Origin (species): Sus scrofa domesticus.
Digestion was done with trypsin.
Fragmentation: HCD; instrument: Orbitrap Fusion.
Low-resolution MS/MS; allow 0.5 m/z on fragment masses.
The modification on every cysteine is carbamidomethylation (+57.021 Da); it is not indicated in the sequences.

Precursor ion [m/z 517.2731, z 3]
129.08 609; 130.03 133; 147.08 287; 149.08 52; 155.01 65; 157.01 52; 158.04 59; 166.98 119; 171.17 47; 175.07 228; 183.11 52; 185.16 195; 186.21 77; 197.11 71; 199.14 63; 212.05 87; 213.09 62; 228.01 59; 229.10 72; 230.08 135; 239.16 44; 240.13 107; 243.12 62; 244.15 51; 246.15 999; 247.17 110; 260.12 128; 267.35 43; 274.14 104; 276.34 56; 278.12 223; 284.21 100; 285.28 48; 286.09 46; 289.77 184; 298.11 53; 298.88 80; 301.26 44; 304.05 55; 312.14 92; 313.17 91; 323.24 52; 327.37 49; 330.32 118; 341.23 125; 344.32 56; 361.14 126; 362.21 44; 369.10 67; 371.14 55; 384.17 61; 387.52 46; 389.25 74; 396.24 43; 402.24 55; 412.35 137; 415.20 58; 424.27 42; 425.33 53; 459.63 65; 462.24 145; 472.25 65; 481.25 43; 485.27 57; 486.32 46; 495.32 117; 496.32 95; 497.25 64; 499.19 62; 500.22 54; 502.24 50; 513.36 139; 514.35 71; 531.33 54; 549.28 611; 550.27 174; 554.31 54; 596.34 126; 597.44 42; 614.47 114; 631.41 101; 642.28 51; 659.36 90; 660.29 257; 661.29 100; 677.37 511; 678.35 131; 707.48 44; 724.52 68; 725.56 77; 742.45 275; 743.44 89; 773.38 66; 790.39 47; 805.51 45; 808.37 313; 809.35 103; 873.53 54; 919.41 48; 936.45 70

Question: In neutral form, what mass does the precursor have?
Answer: The calculation (m/z − 1.00728) × 3 returns 1548.797 Da.

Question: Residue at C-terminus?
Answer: Residue: arginine (R).

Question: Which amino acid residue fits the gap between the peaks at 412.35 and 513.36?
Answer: Measured gap 101.01 versus residue mass 101.05: a match to threonine (T).

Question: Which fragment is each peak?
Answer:
175.07,y1 +R
246.15,y2 +A
361.14,y3 +D
462.24,y4 +T
549.28,y5 +S
677.37,y6 +Q
808.37,y7 +M
936.45,y8 +Q
341.23,b3 +KVL
412.35,b4 +A
513.36,b5 +T
614.47,b6 +T
742.45,b7 +Q
873.53,b8 +M
229.10,y2-NH3
659.36,y6-H2O
660.29,y6-NH3
323.24,b3-H2O
495.32,b5-H2O
596.34,b6-H2O or y11-H2O^2+
362.21,y3 isotope
550.27,y5 isotope
661.29,y6-NH3 isotope
678.35,y6 isotope
743.44,b7 isotope
809.35,y7 isotope

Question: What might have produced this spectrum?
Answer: KVLATTQMQSTDAR
Probability: 99%

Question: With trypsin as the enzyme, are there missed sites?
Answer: missed=1; after K1.

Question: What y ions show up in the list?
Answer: y1, y2, y3, y4, y5, y6, y7 and y8.

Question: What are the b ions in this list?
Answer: b3, b4, b5, b6, b7 and b8.

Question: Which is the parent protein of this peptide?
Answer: Aminopeptidase N (ANPEP, P15145), residues 200 to 213 (shared; other genes: 15).